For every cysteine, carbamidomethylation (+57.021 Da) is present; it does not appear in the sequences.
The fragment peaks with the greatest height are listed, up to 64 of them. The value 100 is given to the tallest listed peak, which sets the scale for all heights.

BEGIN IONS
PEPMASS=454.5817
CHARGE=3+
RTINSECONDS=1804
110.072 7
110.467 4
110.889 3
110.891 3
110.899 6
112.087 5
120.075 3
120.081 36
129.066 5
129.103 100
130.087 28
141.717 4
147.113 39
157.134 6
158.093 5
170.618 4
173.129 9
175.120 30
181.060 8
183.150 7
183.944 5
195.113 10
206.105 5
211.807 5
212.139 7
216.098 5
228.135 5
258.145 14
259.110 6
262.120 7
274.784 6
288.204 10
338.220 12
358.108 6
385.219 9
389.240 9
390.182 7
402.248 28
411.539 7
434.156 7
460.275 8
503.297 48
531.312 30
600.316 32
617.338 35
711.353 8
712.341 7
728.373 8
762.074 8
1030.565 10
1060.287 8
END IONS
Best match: KVQFNQNTNLR - high, 99%
Modifications: none
Elemental formula: C58H96N20O18
Calculated monoisotopic mass: 1360.7211 Da
Precursor error: +1.6 ppm
Explained intensity: 38%
Protein match: Breast cancer type 2 susceptibility protein (BRCA2, P51587)
Species: Homo sapiens
Peak assignments:
175.120 y1
288.204 y2
402.248 y3
503.297 b4
617.338 b5
158.093 y1-NH3
385.219 y3-NH3
338.220 b3-H2O
600.316 b5-NH3
728.373 b6-NH3
112.087 R-NH3 immonium
120.081 F immonium

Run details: In terms of species, the sample is from Homo sapiens. Digestion protease: trypsin. Ions fragmented via HCD.